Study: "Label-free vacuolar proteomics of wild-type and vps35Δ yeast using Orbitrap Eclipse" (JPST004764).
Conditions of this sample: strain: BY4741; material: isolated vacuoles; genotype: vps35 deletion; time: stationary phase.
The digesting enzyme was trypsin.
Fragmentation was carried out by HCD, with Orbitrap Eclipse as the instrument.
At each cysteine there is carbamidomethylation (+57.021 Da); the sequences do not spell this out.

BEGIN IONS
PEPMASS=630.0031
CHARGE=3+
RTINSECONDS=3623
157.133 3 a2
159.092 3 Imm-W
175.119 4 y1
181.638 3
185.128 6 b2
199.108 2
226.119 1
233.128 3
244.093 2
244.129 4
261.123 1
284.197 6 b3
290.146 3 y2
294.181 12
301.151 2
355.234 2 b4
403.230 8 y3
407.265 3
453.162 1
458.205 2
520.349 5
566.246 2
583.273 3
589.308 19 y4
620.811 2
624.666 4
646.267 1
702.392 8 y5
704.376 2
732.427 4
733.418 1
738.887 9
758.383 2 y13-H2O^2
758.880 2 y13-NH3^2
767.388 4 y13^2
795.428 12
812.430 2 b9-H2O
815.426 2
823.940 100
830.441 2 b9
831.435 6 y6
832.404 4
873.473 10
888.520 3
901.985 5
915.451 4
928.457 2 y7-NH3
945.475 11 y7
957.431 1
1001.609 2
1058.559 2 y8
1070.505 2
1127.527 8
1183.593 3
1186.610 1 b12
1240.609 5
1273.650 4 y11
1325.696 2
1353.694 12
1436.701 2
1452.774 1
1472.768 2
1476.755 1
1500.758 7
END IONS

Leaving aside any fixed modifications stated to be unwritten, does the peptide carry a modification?
No.

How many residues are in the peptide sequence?
Length: 17 residues.

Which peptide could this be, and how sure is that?
IAVAPYGGTLNELWLDR [0.99]

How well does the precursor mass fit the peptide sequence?
The mass error is -0.8 ppm, as the calculated m/z is 630.0036.

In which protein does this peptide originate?
Vacuolar aminopeptidase 1 (APE1, P14904), residues 155 to 171.

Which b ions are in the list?
b2, b3, b4, b9 and b12.

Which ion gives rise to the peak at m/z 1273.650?
m/z 1273.650 is labelled y11, which refers to the last 11 residues (GGTLNELWLDR), charge 1+.